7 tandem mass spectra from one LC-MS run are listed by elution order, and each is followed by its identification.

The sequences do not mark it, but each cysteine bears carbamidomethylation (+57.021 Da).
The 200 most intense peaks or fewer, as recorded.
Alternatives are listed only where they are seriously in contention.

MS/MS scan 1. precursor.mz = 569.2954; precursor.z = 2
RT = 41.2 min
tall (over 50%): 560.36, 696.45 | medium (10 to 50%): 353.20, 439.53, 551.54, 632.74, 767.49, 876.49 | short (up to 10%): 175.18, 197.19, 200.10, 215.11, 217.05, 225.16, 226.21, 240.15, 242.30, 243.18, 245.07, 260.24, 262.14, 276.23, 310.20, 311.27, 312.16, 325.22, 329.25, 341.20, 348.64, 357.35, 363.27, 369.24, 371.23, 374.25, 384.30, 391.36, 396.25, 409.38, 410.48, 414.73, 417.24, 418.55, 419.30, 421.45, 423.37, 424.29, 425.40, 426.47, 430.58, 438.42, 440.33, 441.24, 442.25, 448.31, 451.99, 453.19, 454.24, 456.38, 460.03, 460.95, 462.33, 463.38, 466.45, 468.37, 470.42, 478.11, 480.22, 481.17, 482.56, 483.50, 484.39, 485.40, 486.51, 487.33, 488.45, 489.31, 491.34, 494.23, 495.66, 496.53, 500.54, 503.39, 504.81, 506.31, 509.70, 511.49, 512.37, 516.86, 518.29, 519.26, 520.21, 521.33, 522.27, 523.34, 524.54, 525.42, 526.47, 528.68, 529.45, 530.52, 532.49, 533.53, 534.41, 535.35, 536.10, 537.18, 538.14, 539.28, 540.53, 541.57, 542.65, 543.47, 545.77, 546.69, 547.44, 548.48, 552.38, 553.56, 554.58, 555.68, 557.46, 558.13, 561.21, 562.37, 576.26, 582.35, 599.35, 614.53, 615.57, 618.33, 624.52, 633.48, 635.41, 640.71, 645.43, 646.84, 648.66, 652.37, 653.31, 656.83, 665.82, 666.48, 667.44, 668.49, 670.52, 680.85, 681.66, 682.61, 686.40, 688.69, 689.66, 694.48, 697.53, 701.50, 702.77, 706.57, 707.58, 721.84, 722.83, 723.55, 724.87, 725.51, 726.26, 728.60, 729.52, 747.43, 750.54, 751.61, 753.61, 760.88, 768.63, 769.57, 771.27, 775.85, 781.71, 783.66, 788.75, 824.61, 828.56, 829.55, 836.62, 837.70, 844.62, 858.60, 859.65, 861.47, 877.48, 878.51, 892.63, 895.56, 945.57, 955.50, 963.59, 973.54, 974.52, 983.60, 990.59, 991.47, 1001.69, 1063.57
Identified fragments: 369.24 = y3; 468.37 = y4; 696.45 = y6; 767.49 = y7; 895.56 = y8; 448.31 = y8++; 504.81 = y9++; 371.23 = b3; 442.25 = b4; 769.57 = b7; 353.20 = b3-H2O; 424.29 = b4-H2O; 560.36 = precursor-H2O++; 425.40 = b4-H2O isotope; 697.53 = y6 isotope; 768.63 = y7 isotope
Candidate sequences: {"EIQAPMVGHR": "99%"}
Formula: C48H80N16O14S; Monoisotopic mass: 1136.5761 Da; Error: +0.2 ppm; Precursor neutral mass: 1136.576 Da

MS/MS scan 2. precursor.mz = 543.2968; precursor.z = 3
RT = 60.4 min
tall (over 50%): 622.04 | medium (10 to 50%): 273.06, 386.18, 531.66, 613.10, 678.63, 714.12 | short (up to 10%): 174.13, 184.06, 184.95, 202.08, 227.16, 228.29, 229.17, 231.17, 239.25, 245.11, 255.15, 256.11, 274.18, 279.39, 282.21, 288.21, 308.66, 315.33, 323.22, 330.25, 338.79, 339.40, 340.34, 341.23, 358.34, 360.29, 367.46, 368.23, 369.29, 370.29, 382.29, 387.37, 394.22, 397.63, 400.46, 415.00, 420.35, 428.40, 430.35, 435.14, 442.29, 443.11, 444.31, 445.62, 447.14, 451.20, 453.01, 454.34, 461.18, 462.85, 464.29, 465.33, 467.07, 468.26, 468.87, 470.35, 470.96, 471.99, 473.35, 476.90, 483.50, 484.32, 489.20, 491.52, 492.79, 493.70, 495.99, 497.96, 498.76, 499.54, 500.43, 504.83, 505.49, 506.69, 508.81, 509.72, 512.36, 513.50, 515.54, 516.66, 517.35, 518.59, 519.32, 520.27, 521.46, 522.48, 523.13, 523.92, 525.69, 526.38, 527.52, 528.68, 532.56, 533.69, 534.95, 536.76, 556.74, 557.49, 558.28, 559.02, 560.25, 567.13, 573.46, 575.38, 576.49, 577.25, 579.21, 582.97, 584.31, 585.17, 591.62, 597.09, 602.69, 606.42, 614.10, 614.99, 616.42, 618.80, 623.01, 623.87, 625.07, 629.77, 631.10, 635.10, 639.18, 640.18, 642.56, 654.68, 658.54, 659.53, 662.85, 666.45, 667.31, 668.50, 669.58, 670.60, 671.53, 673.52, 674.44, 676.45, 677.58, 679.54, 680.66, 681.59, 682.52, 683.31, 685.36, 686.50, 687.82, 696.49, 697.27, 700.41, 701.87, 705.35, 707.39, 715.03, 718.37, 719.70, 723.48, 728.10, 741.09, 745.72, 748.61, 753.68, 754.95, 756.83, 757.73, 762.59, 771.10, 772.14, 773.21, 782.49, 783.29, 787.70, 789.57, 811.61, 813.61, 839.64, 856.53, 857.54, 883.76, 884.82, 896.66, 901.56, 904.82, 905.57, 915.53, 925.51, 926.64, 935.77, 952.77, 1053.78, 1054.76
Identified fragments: 575.38 = y5; 676.45 = y6; 622.04 = y11++; 678.63 = y12++; 714.12 = y13++; 202.08 = b2; 273.06 = b3; 386.18 = b4; 527.52 = b10++; 613.10 = y11-H2O++; 669.58 = y12-H2O++; 368.23 = b4-H2O; 387.37 = b4 isotope; 576.49 = y5 isotope; 677.58 = y6 isotope
Candidate sequences: {"NSAIPLKDLTNTNAR": "99%"}
Formula: C68H118N22O24; Monoisotopic mass: 1626.8689 Da; Error: -0.2 ppm; Precursor neutral mass: 1626.869 Da

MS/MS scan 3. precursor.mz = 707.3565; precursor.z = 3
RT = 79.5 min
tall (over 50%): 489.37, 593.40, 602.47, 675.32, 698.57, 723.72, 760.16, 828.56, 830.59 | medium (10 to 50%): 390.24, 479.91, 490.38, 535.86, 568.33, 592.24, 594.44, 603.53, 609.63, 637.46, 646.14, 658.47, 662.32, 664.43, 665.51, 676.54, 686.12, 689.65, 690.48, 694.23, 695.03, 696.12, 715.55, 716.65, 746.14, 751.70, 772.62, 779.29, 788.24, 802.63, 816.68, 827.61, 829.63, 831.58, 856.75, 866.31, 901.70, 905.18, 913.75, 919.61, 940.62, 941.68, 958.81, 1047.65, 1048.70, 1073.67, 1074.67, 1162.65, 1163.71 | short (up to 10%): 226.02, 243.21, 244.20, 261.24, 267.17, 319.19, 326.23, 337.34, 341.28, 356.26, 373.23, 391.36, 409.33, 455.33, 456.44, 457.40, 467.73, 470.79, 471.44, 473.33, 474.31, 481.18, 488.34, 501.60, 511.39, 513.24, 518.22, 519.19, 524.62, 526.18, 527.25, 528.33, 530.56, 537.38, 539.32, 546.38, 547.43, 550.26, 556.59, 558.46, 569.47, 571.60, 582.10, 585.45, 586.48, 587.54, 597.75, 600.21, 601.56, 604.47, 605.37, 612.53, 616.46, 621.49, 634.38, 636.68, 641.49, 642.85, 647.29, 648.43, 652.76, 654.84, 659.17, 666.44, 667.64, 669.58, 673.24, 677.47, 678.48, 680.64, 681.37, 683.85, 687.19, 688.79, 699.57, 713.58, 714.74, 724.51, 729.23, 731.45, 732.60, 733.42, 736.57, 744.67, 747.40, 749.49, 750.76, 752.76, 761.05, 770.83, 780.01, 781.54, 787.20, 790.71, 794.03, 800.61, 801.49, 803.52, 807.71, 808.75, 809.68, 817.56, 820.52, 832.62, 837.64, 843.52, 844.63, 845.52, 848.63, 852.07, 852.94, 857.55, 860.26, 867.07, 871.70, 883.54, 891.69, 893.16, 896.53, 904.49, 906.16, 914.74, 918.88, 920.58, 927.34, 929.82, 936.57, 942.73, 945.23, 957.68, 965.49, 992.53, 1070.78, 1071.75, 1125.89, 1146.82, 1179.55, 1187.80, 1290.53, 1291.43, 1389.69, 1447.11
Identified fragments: 319.19 = y3; 390.24 = y4; 489.37 = y5; 602.47 = y6; 715.55 = y7; 830.59 = y8; 479.91 = y9++; 1073.67 = y10; 537.38 = y10++; 723.72 = y13++; 788.24 = y14++; 856.75 = y15++; 913.75 = y16++; 609.63 = y16+++; 409.33 = b3; 546.38 = b4; 919.61 = b7; 1047.65 = b8; 1162.65 = b9; 582.10 = b9++; 646.14 = b10++; 760.16 = b12++; 816.68 = b13++; 866.31 = b14++; 901.70 = b15++; 585.45 = y6-NH3; 940.62 = y9-H2O; 601.56 = y11++ or b15+++; 675.32 = b5 or y12++; 490.38 = y5 isotope; 603.53 = y6 isotope; 716.65 = y7 isotope; 831.58 = y8 isotope; 920.58 = b7 isotope; 1048.70 = b8 isotope; 1074.67 = y10 isotope; 1163.71 = b9 isotope
Candidate sequences: {"FFNHEPFQDKDIIVASGR": "99%"}
Formula: C97H142N26O28; Monoisotopic mass: 2119.0487 Da; Error: -0.5 ppm; Precursor neutral mass: 2119.048 Da

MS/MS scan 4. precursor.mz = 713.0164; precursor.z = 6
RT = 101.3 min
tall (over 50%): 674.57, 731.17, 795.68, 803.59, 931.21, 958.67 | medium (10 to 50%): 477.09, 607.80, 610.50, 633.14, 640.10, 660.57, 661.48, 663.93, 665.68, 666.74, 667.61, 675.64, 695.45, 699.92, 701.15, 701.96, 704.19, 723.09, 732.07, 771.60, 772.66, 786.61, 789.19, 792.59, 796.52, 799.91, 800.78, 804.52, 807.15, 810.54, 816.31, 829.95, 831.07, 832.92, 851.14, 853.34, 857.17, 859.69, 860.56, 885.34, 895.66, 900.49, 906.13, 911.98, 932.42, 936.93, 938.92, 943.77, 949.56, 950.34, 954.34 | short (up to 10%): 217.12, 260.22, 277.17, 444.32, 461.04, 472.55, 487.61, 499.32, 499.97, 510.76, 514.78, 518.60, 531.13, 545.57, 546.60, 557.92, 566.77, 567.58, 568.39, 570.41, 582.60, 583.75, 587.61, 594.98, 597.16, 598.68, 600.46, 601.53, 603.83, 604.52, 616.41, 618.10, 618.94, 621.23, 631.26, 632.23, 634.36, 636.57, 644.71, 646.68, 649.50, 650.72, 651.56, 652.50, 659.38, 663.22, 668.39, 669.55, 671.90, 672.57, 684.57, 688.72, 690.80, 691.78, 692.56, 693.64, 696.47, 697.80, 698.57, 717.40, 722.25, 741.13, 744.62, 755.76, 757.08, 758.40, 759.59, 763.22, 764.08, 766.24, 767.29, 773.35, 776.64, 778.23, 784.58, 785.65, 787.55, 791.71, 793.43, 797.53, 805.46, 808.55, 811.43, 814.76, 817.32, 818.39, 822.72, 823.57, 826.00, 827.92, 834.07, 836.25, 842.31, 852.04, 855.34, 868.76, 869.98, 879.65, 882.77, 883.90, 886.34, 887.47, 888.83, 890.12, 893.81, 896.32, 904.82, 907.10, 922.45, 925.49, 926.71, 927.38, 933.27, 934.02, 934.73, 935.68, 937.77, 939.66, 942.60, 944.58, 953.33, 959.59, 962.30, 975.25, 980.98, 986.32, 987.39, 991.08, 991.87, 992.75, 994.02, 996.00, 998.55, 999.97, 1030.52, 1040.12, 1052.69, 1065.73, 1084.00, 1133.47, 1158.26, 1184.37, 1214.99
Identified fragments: 943.77 = y7; 610.50 = y9++; 674.57 = y10++; 731.17 = y11++; 795.68 = y12++; 949.56 = y22+++; 444.32 = b4; 859.69 = b8; 771.60 = b14++; 836.25 = b15++; 954.34 = b17++; 860.56 = b8 isotope; 944.58 = y7 isotope
Candidate sequences: {"LMAQSSIKPMVNQIEVHPYFNQQELQEFCDRHDIK": "90%"}
Formula: C187H290N52O57S3; Monoisotopic mass: 4272.0555 Da; Error: -0.2 ppm; Precursor neutral mass: 4272.055 Da

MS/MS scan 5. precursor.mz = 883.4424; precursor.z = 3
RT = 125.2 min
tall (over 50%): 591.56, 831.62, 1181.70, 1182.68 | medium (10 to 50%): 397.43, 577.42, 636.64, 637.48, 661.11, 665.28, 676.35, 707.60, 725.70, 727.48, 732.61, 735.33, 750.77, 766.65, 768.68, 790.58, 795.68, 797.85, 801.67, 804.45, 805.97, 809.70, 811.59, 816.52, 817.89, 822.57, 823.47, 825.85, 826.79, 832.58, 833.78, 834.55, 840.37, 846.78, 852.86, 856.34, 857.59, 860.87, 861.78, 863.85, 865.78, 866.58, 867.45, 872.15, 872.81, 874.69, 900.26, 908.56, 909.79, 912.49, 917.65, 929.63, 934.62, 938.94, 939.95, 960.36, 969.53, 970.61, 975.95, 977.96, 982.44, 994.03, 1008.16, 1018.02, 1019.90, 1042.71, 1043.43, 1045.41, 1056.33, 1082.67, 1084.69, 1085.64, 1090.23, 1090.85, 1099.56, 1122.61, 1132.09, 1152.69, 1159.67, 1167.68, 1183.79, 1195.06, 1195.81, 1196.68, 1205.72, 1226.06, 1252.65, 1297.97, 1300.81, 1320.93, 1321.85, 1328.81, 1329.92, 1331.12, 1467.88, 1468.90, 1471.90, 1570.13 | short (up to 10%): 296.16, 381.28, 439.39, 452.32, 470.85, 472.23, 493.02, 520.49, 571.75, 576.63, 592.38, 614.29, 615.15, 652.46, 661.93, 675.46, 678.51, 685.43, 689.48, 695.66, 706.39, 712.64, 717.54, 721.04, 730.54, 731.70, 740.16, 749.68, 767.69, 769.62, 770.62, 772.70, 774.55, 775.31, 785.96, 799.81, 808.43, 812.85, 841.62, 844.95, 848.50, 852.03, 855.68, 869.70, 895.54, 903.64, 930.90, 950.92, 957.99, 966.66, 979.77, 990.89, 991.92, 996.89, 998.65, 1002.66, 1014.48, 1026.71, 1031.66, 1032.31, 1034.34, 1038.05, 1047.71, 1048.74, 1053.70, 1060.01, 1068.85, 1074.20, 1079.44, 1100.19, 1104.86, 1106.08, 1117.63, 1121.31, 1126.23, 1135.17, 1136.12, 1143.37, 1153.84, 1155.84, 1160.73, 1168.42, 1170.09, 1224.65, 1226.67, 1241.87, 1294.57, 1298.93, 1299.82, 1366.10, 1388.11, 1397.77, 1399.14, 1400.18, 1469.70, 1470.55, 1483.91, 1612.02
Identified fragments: 381.28 = y3; 452.32 = y4; 707.60 = y7; 822.57 = y8; 969.53 = y9; 1084.69 = y10; 1181.70 = y11; 591.56 = y11++; 1328.81 = y12; 801.67 = y15++; 865.78 = y16++; 909.79 = y17++; 732.61 = b6; 831.62 = b7; 1047.71 = b9; 1205.72 = b11; 661.11 = b12++; 1467.88 = b13; 1042.71 = b19++; 689.48 = y7-H2O; 725.70 = b13-H2O++; 823.47 = y8 isotope; 832.58 = b7 isotope; 970.61 = y9 isotope; 1085.64 = y10 isotope; 1329.92 = y12 isotope; 1468.90 = b13 isotope
Candidate sequences: {"VVYKEIVSEGTDFPDFDAALAAYK": "99%"}
Formula: C123H182N26O39; Monoisotopic mass: 2647.3058 Da; Error: -0.1 ppm; Precursor neutral mass: 2647.305 Da

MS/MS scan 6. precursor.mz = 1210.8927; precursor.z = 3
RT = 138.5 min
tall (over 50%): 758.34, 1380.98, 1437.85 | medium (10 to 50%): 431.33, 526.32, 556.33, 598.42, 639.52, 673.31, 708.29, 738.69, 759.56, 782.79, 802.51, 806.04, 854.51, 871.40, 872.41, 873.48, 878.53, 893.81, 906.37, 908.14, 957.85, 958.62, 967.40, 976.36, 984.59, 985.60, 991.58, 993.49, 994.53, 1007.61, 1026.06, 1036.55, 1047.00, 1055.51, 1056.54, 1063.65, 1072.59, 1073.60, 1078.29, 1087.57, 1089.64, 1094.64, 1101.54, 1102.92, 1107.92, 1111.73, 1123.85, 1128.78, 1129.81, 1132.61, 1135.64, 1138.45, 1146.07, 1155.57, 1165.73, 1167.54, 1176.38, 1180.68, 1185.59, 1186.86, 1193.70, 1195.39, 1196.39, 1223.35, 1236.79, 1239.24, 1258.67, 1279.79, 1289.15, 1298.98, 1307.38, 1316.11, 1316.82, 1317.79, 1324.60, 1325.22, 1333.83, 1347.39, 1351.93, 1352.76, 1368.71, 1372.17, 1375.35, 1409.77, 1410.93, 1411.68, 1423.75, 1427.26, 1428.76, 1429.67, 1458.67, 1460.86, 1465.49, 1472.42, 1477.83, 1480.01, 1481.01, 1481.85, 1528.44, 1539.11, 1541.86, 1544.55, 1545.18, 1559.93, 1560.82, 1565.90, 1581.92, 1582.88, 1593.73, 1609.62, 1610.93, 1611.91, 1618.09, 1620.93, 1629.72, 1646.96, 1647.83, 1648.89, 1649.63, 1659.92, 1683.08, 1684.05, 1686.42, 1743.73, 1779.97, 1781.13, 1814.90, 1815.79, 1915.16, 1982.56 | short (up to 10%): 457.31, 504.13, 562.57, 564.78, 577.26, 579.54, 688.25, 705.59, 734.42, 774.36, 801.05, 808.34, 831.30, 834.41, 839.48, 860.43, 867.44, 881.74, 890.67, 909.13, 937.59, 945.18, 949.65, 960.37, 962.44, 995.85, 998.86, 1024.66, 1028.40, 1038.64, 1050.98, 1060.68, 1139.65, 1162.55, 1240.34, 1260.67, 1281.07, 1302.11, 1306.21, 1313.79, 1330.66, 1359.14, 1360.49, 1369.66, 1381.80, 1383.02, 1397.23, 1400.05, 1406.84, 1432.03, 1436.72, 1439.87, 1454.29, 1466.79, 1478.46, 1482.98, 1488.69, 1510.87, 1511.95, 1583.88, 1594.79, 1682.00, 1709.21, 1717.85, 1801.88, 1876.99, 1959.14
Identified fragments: 556.33 = y4; 758.34 = y6; 871.40 = y7; 984.59 = y8; 1055.51 = y9; 1458.67 = y12; 1717.85 = y15; 1239.24 = y22++; 1465.49 = y26++; 1565.90 = y28++; 991.58 = b9; 1368.71 = b12; 1814.90 = b16; 908.14 = b16++; 1036.55 = b19++; 1380.98 = b25++; 1481.01 = b27++; 1629.72 = y14-NH3; 1167.54 = y10-NH3 or b21++; 985.60 = y8 isotope; 1056.54 = y9 isotope; 1369.66 = b12 isotope; 1815.79 = b16 isotope
Candidate sequences: {"KFQPSNSSDYTIFVAEVASTCNEALLSDYMDK": "99%"}
Formula: C158H240N38O56S2; Monoisotopic mass: 3629.6542 Da; Error: +0.6 ppm; Precursor neutral mass: 3629.656 Da

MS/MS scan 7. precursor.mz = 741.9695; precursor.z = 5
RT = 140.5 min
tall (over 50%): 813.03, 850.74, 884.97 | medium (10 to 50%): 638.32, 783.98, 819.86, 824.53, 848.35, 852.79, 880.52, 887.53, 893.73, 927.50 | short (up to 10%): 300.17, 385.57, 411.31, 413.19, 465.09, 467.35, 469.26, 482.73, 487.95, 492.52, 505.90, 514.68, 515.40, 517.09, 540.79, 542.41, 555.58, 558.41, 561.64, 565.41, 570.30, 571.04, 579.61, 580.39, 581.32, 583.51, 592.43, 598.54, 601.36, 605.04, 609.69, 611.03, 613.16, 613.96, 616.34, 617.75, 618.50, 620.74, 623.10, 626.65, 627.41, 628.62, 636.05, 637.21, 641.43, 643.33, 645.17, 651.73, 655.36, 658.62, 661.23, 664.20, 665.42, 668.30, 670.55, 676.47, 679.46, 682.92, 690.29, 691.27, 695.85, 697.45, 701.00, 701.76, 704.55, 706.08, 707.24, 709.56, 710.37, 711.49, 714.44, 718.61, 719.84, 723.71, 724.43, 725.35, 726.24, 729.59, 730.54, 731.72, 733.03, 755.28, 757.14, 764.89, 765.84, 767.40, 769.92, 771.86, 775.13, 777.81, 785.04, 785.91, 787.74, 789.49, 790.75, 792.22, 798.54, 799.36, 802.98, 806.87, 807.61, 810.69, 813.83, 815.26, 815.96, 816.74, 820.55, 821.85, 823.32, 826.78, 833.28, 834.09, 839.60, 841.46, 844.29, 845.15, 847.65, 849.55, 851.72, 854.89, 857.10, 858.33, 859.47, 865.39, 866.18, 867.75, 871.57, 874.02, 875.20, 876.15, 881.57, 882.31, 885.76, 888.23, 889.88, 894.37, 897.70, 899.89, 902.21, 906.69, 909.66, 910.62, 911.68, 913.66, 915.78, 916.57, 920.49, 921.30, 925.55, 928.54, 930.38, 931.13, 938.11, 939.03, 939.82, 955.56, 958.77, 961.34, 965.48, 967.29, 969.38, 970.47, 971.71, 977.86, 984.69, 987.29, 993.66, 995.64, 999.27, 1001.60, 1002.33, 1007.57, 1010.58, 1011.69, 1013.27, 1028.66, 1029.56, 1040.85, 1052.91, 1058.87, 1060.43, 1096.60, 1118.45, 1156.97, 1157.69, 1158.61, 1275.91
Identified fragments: 676.47 = y6; 875.20 = y16++; 939.03 = y17++; 995.64 = y18++; 783.98 = y21+++; 813.03 = y22+++; 850.74 = y23+++; 893.73 = y24+++; 927.50 = b8; 1157.69 = b10; 636.05 = b11++; 806.87 = y22-H2O+++; 887.53 = y24-H2O+++; 928.54 = b8 isotope; 1158.61 = b10 isotope
Candidate sequences: {"GLEIEKQETELSDDELQEAIDHSLGHLAEMVVK": "99%"}
Formula: C158H257N41O59S; Monoisotopic mass: 3704.8091 Da; Error: +0.5 ppm; Precursor neutral mass: 3704.811 Da

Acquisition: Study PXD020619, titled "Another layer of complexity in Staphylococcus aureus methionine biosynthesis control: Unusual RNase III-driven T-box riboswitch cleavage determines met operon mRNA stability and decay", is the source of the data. The sample under study is from Staphylococcus aureus subsp. aureus str. Newman. Peptides were generated by digestion with trypsin. Ions fragmented via CID. Fragment tolerance: 0.5 m/z.